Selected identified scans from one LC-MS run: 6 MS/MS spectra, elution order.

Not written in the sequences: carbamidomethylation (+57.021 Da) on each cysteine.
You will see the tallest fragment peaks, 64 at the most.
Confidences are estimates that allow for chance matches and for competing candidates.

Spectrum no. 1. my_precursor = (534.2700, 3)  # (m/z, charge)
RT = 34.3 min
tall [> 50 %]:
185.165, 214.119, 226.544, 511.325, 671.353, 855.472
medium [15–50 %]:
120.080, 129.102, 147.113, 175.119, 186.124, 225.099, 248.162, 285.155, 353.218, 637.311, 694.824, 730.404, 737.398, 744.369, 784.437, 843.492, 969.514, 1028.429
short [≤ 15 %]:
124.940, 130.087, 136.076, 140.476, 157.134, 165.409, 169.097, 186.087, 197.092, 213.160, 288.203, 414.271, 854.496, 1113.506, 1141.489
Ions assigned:
129.102  y1-H2O
130.087  y1-NH3
136.076  imm(Y)
147.113  y1
185.165  a2
213.160  b2
248.162  y2
637.311  y10++
694.824  y11++
744.369  y12++
Best match: LVDYDRYNNSLTK (confidence 90%)
Another precursor seems to contribute: VNAICPGPLK [z=2] - b2 214.119, b3 285.155, y4 414.271, y5 511.325, y6 671.353, y7 784.437, y8 855.472, y9 969.514

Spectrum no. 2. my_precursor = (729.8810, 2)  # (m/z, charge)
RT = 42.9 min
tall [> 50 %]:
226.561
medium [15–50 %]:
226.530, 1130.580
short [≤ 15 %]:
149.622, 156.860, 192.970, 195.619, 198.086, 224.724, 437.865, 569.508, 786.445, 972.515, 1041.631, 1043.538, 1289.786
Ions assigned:
786.445  y7
972.515  y9
1043.538  y10
1130.580  y11
Best match: VTQSADANEIAALR (confidence 90%)

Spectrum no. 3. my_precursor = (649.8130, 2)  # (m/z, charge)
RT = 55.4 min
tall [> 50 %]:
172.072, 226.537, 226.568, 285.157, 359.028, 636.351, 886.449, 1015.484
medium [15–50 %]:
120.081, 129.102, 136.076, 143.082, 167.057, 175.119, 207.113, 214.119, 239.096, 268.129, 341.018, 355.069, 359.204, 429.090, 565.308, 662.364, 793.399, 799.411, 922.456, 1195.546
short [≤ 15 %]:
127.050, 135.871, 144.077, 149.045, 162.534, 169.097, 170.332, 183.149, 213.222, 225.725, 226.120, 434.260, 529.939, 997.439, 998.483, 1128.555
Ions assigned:
120.081  imm(F)
136.076  imm(Y)
143.082  b2
175.119  y1
214.119  b3
359.204  y3
662.364  y6
793.399  y7
922.456  y8
Best match: AAAYEMGFVPSR (confidence 99%)
Another precursor seems to contribute: NGLESYAYNLR [z=2] - b2 172.072, b3 285.157, y4 565.308, y5 636.351, y6 799.411, y7 886.449, y8 1015.484

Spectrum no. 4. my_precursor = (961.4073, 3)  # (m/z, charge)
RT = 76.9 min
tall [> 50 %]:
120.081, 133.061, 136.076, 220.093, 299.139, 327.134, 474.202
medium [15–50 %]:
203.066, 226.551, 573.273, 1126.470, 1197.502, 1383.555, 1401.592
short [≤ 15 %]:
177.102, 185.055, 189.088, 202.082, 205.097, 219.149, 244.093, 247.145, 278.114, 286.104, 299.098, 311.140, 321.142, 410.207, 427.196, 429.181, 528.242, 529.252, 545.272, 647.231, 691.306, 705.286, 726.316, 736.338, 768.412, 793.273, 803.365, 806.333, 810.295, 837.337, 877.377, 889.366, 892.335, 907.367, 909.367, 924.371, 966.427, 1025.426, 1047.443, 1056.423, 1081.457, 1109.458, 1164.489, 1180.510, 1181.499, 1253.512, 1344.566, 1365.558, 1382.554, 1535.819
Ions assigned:
120.081  imm(F)
133.061  y1
136.076  imm(Y)
177.102  internal GF-CO
189.088  internal TS
202.082  y2-H2O
203.066  y2-NH3
205.097  internal GF
219.149  internal FV-CO
220.093  y2
244.093  internal NE
247.145  internal FV
278.114  internal YN
299.139  a2
311.140  internal YF
321.142  y3
327.134  b2
410.207  internal YFV
427.196  internal TTSH
474.202  b3
545.272  a4
573.273  b4
736.338  b5
837.337  y7
924.371  y8
1025.426  y9
1126.470  y10
1197.502  y11
1253.512  b10
1344.566  y12
1382.554  b11
1383.555  b11 M+1
1401.592  y13
Best match: YYFVYNSDSNEVGFATTSHTYDTSN (confidence 99%)

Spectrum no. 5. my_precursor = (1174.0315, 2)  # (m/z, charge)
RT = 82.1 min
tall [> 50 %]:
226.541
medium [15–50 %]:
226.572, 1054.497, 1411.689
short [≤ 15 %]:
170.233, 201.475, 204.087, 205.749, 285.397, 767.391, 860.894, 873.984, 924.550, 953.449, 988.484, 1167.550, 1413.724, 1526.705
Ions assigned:
767.391  y7
953.449  y9
1054.497  y10
1411.689  y13
1526.705  y14
Best match: VEENYGEDPFLTGEMGAAYVR (confidence 90%)

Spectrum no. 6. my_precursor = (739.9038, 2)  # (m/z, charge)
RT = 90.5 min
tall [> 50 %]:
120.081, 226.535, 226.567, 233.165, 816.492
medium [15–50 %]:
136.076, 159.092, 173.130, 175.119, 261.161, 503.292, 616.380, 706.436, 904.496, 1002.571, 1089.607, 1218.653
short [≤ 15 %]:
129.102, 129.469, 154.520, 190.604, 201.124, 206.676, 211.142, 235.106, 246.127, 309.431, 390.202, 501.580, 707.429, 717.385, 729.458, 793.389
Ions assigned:
120.081  imm(F)
159.092  imm(W)
173.130  internal SL-CO
175.119  y1
201.124  internal SL
233.165  a2
261.161  b2
390.202  b3
503.292  y4
616.380  y5
729.458  y6
816.492  y7
1002.571  y8
1089.607  y9
1218.653  y10
Best match: FLESWSLLTQVR (confidence 99%)

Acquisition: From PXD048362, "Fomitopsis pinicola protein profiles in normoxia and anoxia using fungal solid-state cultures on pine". Origin (species): Fomitopsis pinicola. Proteins were digested with trypsin. These spectra were measured on Orbitrap Exploris 480.